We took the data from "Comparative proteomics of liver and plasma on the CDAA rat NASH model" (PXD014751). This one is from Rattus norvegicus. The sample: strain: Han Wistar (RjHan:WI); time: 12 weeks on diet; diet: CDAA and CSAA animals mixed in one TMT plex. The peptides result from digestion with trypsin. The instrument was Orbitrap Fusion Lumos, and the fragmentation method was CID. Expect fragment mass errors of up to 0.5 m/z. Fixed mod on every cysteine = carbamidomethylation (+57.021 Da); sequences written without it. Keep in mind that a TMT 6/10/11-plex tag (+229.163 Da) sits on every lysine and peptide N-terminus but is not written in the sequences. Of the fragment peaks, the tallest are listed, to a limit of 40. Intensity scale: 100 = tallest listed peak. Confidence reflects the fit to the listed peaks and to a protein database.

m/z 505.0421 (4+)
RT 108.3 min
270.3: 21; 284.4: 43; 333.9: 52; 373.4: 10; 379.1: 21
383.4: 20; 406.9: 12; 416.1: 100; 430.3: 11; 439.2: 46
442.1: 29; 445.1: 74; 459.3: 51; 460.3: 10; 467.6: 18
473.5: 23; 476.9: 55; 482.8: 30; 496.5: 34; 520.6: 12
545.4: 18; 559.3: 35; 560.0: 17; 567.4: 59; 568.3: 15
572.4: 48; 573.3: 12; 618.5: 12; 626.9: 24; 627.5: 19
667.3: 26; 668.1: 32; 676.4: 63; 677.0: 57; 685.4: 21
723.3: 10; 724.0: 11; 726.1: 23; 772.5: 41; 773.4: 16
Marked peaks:
- 459.3: y4
- 572.4: y5
- 685.4: y6
- 772.5: y7
- 626.9: y11++
- 676.4: y12++
- 726.1: y13++
- 430.3: b2
- 567.4: b3
- 284.4: b3++
- 333.9: b4++
- 559.3: b8++
- 416.1: b9+++
- 445.1: b10+++
- 723.3: b11++
- 482.8: b11+++
- 520.6: b12+++
- 460.3: y4 isotope
- 568.3: b3 isotope
- 573.3: y5 isotope
- 773.4: y7 isotope
Top candidate: LSHVVSQHQSLLGNIR
ID confidence: 99%
Alternative assignments: none found
PTMs: only the fixed ones | Theoretical neutral mass: 2016.1431 Da | Neutral mass: 2016.139 Da